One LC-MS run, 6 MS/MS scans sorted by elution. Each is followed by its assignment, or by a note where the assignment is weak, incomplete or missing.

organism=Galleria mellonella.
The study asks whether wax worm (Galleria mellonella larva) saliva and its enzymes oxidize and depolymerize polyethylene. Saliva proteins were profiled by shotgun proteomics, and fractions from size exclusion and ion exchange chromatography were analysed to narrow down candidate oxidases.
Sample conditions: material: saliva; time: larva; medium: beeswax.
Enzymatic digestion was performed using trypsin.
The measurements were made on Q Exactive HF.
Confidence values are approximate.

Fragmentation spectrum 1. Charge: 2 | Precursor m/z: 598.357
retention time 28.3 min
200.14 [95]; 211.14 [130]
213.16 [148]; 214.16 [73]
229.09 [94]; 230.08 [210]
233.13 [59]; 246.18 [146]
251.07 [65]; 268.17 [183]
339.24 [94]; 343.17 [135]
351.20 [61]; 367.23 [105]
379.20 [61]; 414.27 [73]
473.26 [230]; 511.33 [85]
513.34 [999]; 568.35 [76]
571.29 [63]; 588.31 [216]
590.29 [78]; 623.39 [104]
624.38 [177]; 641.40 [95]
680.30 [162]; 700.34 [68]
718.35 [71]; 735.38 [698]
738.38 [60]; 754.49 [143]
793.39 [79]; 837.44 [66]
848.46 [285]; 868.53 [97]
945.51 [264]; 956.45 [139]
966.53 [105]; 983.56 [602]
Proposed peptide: LVN(deam)NIQPGLVK, probability 90% or LVNN(deam)IQPGLVK, probability 5%
The doubt is over which residue is modified.
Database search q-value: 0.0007
Protein match: Transgelin (LOC113510625, A0A6J1WGG7)
Position in protein: 65-75
Stretches of unproven order: L1-V2, P7-G8, V10-K11
Ion assignments, taking the likeliest candidate: 213.16: b2 | 246.18: y2 | 268.17: int(PGL) | 343.17: int(N(deam)NI) | 367.23: int(PGLV) | 513.34: y5 | 624.38: y6-NH3 | 641.40: y6 | 754.49: y7 | 837.44: b8 | 868.53: y8 | 966.53: y9-NH3 | 983.56: y9

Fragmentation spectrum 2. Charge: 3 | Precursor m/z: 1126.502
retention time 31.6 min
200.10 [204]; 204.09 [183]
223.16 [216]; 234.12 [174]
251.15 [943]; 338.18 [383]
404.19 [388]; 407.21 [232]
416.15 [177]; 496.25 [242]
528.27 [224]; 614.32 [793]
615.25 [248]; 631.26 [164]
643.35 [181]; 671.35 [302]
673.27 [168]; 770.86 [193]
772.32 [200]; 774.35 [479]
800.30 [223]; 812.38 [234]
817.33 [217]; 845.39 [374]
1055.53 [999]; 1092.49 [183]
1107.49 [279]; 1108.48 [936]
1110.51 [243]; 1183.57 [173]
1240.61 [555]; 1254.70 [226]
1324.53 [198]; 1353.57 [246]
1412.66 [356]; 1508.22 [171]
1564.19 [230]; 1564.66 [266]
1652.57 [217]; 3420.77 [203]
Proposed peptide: LHSSFVC(cam)AGGEEGKDTC(cam)QGDGGAPLAC(cam)PIGGDR with an M+2 precursor, probability 85% or LHSSFVC(cam)AGGEEGKDTC(cam)Q(deam)GDGGAPLAC(cam)PIGGDR with an M+1 precursor, probability 5%
The 1 Da shift has two readings: isotope or deamidation.
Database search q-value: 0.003
Protein match: Phenoloxidase-activating factor 2-like (LOC113517143, A0A6J1WQ96)
Position in protein: 317-349
Stretches of unproven order: L1-H2, S4-V6, C7-C17, G19-D20, G22-A23, P24-L25, P28-I29, G30-R33
Ion assignments, taking the likeliest candidate: 223.16: a2 | 251.15: b2 | 338.18: b3 | 404.19: y4 | 407.21: b4-H2O | 528.27: y10++ | 614.32: y6 | 643.35: a6 | 671.35: b6 | 770.86: y16++ | 774.35: y7 | 845.39: y8 | 1055.53: y10 | 1107.49: y22-NH3++ | 1183.57: y12 | 1240.61: y13 | 1412.66: y15

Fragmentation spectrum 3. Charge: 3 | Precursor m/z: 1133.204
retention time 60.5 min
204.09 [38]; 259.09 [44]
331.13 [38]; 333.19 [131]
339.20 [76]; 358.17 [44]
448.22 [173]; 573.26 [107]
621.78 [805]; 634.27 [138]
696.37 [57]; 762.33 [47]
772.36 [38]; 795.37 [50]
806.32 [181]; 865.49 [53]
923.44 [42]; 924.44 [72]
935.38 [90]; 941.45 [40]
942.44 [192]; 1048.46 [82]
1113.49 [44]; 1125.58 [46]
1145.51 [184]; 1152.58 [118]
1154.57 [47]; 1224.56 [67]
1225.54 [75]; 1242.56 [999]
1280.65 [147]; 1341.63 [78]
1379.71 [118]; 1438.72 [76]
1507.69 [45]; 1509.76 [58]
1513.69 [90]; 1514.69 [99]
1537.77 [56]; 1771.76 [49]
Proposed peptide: LGLGIDEDEPIQVEESSAGDVPPLEGDADDASR with an M+2 precursor, probability 90%
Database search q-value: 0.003
Stretches of unproven order: L1-E9, P10-I11, E14-A18, G19-D20, G26-D29, A31-R33
Ion assignments: 259.09: int(EE) | 331.13: int(SAGD) | 333.19: y3 | 339.20: int(PIQ) | 448.22: y4 | 573.26: y11++ | 621.78: y12++ | 806.32: y8 | 924.44: b9-H2O | 935.38: y9 | 942.44: b9 | 1048.46: y10 | 1113.49: y22-H2O++ | 1145.51: y11 | 1152.58: b11 | 1224.56: y12-H2O | 1225.54: y12-NH3 | 1242.56: y12 | 1280.65: b12 | 1341.63: y13 | 1379.71: b13 | 1513.69: y15 | 1514.69: y15 iso1

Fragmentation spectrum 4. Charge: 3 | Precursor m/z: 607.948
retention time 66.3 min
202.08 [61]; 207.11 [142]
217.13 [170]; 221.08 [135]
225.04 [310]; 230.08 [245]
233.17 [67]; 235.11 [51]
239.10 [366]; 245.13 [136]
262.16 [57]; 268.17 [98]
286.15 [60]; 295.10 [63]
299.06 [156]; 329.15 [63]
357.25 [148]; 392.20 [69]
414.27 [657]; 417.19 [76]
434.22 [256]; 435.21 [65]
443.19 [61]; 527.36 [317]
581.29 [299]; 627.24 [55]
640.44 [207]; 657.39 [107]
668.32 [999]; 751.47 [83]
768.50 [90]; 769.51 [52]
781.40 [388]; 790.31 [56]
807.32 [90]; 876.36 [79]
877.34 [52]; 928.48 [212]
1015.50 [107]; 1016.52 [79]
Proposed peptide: NN(deam)VNSNYSFLSFMQR, probability 70% or N(deam)NVNSNYSFLSFMQR, probability 30%
The doubt is over which residue is modified.
Ion assignments, taking the likeliest candidate: 202.08: a2 | 207.11: int(SF-CO) | 230.08: b2 | 235.11: int(SF) | 286.15: y2-NH3 | 329.15: b3 | 417.19: y3-NH3 | 434.22: y3 | 443.19: b4 | 581.29: y4 | 627.24: b6-NH3 | 668.32: y5 | 781.40: y6 | 790.31: b7-NH3 | 807.32: b7 | 876.36: b8-H2O | 877.34: b8-NH3 | 928.48: y7 | 1015.50: y8

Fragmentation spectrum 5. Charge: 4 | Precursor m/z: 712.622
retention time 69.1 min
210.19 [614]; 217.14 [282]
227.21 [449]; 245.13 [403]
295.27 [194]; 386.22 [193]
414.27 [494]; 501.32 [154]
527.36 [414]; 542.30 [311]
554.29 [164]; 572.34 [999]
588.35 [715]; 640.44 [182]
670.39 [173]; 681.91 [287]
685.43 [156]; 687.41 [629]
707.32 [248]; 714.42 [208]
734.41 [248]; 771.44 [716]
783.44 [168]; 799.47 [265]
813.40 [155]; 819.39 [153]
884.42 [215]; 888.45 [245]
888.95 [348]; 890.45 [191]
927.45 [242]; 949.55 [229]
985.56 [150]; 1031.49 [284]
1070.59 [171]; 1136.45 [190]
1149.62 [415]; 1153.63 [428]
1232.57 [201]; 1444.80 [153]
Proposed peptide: ISHDFVNAFNSFPNKVDQVVSAIAAR with an M+1 precursor, probability 90%
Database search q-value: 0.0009
Protein match: Trans-1,2-dihydrobenzene-1,2-diol dehydrogenase (LOC113518095, A0A6J1WZW5)
Position in protein: 13-38
Stretches of unproven order: I1-N7, N10-S11, P13-V19, A22-R26
Ion assignments: 501.32: y5 | 554.29: int(PNKVD) | 588.35: y6 | 670.39: y7-NH3 | 687.41: y7 | 734.41: y14++ | 813.40: b7 | 884.42: b8 | 1031.49: b9 | 1232.57: b11

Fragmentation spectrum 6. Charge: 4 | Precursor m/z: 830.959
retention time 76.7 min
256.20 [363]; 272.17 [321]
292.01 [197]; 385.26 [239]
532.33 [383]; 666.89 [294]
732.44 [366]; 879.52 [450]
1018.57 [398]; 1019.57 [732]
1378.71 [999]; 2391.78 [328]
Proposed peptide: IPLKPLSNPPQFPIASQLPTDADFSLFLPR with an M+1 precursor, probability 55%
Ion assignments: 272.17: y2 | 385.26: y3 | 532.33: y4 | 666.89: b12++ | 732.44: y6 | 879.52: y7 | 1378.71: y12